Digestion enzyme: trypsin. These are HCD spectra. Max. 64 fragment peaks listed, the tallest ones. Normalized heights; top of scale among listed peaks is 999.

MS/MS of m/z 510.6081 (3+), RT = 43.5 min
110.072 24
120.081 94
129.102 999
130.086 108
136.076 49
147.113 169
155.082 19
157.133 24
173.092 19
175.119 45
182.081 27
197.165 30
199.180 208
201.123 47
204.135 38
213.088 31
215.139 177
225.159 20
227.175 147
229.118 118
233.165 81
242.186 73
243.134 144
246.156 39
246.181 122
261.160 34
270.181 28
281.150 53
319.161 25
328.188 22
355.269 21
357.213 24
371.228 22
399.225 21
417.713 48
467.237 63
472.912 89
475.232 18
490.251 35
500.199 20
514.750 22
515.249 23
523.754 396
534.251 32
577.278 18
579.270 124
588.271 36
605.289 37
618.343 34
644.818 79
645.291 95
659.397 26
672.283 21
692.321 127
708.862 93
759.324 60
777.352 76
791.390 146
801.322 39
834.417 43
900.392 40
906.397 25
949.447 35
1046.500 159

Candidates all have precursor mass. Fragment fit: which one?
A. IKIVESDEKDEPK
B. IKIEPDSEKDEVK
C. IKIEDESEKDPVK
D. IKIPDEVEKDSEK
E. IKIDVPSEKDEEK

B
The counts of b and y ions that match are 6 for A, 15 for B, 9 for C, 8 for D and 7 for E.

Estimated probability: 99%
Peak identities: y1-18 (129.102); y1-17 (130.086); y1 (147.113); b2-17 (225.159); b2 (242.186); y2 (246.181); b3 (355.269); y3-18 (357.213); int. KIE (371.228); y7^2 (417.713); y12^3 (472.912); y8^2 (475.232); y4 (490.251); y9-18^2 (514.750); y9-18^2 13C (515.249); y9^2 (523.754); y10-18^2 (579.270); y10^2 (588.271); y5 (618.343); y11^2 (644.818); int. PDSEKD (672.283); y12^2 (708.862); y7 (834.417); y8 (949.447); y9 (1046.500)